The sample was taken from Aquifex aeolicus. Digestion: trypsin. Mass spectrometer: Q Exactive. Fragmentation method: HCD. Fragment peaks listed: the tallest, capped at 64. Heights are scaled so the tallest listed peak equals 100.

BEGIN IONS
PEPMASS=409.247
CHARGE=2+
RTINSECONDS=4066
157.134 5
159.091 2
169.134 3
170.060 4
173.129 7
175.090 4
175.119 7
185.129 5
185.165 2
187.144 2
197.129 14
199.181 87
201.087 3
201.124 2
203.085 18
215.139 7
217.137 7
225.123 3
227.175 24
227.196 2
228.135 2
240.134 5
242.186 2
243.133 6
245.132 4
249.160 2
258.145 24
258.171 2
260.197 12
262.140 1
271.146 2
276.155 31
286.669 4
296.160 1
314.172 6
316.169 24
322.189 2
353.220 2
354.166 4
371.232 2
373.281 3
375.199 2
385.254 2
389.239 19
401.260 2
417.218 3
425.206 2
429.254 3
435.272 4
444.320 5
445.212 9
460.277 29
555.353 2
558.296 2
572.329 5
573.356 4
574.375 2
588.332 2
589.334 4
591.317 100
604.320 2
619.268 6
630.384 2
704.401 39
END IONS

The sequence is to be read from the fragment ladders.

With m/z 409.247 and charge 2+, the precursor has a neutral mass of 816.479 Da.

The y-ion series, read from the C-terminus, with a start of 19.018 (water plus a proton):
y2 276.155: +257.137 = possibly E + K, or R + T
y3 389.239: +113.084 = L/I
y4 460.277: +71.038 = A
y5 591.317: +131.040 = M
y6 704.401: +113.084 = L/I
Remaining mass between the last y ion and MH+: 113.09 = L/I

b series, read from the N-terminus, starting from a proton (1.007):
b2 227.175: +226.168 = a mass that would fit L/I + L/I
b4 429.254: +202.079 = possibly A + M, or T + T
Last b ion to MH+ minus water: 370.22 = a gap, left open

Sequence with mass gaps: LLMAL{257.137}. Any L could be I.

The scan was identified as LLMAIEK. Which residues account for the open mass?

Gap 257.137 -> EK (257.138)
Whole peptide: calculated 816.478 Da, measured 816.479.

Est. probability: 0.99
Fragment ions:
ion	m/z
internal AI-CO	157.134
internal MA-CO	175.090
internal AI	185.129
a2	199.181
internal MA	203.085
internal IE-CO	215.139
internal LM-CO	217.137
internal IE-H2O	225.123
b2	227.175
internal IE	243.133
internal LM	245.132
y2-H2O	258.145
y2	276.155
y5++	296.160
internal AIE	314.172
internal LMA	316.169
y3-H2O	371.232
y3	389.239
a4	401.260
b4	429.254
internal MAIE	445.212
y4	460.277
y5	591.317
y6	704.401